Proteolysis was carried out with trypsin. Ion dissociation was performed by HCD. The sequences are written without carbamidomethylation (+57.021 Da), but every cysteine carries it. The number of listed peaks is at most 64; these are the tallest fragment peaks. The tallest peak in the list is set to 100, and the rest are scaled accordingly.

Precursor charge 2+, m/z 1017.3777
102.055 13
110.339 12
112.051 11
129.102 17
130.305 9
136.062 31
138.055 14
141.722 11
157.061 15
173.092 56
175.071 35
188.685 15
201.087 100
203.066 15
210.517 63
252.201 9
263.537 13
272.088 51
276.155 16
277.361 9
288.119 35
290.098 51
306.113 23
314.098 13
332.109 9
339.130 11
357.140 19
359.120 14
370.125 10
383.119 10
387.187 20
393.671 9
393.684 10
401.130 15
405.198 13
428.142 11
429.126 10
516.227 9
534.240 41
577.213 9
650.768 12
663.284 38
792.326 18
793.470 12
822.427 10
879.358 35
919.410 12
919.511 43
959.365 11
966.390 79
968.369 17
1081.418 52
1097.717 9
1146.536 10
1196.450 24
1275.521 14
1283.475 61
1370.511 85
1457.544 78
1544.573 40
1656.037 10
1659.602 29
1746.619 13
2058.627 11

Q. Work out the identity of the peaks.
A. 276.155 y2 +EK | 405.198 y3 +E | 534.240 y4 +E | 663.284 y5 +E | 792.326 y6 +E | 879.358 y7 +S | 966.390 y8 +S | 1081.418 y9 +D | 1196.450 y10 +D | 1283.475 y11 +S | 1370.511 y12 +S | 1457.544 y13 +S | 1544.573 y14 +S | 1659.602 y15 +N(deam) | 1746.619 y16 +S | 201.087 b2 +AE | 288.119 b3 +S | 577.213 b6 +SN(deam)S | 129.102 y1-H2O | 387.187 y3-H2O | 516.227 y4-H2O | 357.140 b4-H2O | 173.092 a2 | 157.061 int SS-H2O | 175.071 int SS | 203.066 int SN(deam) | 272.088 int SSN(deam)-H2O | 290.098 int SSN(deam) | 102.055 immonium E

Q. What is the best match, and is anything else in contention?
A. {"AESSN(deam)SSSSDDSSEEEEEK": "99%"}

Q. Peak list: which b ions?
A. b2, b3 and b6.

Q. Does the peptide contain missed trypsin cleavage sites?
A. Count: 0.

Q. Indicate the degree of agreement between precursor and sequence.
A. The mass error is +2.7 ppm, as the calculated m/z is 1017.3749.

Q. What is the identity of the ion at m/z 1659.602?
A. The annotation at m/z 1659.602 is y15, which stands for the last 15 residues (NSSSSDDSSEEEEEK), charge 1+.